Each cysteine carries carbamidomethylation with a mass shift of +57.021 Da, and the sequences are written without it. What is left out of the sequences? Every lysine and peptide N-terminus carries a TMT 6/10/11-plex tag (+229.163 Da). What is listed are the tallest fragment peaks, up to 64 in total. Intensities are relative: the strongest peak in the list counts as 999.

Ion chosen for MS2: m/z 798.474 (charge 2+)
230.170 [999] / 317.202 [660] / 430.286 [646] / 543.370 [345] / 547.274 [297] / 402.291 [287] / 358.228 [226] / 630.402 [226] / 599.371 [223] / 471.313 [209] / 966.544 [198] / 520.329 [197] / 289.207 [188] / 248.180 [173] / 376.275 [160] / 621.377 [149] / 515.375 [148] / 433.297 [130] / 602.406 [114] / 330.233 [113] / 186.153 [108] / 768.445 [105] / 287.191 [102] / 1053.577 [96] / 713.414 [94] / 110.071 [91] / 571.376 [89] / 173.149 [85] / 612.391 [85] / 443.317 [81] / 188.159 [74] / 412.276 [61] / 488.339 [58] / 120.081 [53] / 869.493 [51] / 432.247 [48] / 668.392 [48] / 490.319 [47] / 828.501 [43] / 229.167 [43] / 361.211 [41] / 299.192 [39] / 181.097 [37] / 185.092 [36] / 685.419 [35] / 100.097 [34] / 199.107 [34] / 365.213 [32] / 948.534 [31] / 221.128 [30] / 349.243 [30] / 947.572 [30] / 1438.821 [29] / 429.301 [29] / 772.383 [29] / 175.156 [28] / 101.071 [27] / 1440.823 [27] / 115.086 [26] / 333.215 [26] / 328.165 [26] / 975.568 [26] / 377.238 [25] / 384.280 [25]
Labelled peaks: 376.275 -> y1 +K; 433.297 -> y2 +G; 520.329 -> y3 +S; 621.377 -> y4 +T; 768.445 -> y5 +F; 869.493 -> y6 +T; 966.544 -> y7 +P; 1053.577 -> y8 +S; 317.202 -> b1 +S; 430.286 -> b2 +L; 543.370 -> b3 +L; 630.402 -> b4 +S; 828.501 -> b6 +PT; 975.568 -> b7 +F; 948.534 -> y7-H2O; 412.276 -> b2-H2O; 612.391 -> b4-H2O; 289.207 -> a1; 402.291 -> a2; 515.375 -> a3; 602.406 -> a4; 947.572 -> a7; 181.097 -> internal-PT-H2O; 185.092 -> internal-SP; 199.107 -> internal-PT; 120.081 -> immonium F; 230.170 -> cleaved tag
Match: SLLSPTFTSGK, probability 0.99
Formula: C67[13C]8H124N14[15N]2O21 | Monoisotopic mass: 1594.9336 Da | Intensity explained: 65%

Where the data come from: The sample analysed here came from Homo sapiens. enzyme=trypsin. The peptides were measured on Q Exactive.